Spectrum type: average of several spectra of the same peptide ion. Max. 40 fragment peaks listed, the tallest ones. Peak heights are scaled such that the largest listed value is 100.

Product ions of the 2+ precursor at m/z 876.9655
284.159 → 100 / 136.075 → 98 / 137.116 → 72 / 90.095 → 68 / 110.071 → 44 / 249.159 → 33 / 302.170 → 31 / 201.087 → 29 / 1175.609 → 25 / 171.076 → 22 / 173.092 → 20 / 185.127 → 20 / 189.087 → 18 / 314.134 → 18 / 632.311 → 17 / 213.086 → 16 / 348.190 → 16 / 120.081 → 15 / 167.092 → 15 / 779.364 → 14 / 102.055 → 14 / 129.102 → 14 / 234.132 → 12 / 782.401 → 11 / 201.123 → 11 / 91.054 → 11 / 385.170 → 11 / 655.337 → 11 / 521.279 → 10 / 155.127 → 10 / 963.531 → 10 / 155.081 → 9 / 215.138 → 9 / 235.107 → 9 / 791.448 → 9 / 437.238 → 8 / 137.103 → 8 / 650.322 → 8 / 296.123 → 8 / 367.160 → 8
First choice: STLYLPDTAK(+8)EELEK(+8) - 0.98
Chemical formula: C65[13C]12H125N13[15N]4O28 | Backbone bonds with an ion: 7 of 14 | Protein: Galactofuranose-binding protein YtfQ (ytfQ, P39325) | Protein positions: 298-312 | Order taken from the database: S1-T2, Y4-L5, P6-D7, T8-A9, E11-E14
Matched peaks:
136.075,imm Y
137.116,y(1)-18
302.170,b(3)
1175.609,y(10)
171.076,b(2)-18
189.087,b(2)
314.134,int(PDT)
102.055,imm E
385.170,int(PDTA)
655.337,y(5)
521.279,int(PDTAK(+8))
155.127,y(1)
963.531,y(8)
791.448,y(6)
650.322,int(PDTAK(+8)E)
296.123,int(PDT-18)

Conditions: The sample material stems from Escherichia coli. Fragmentation technique: HCD.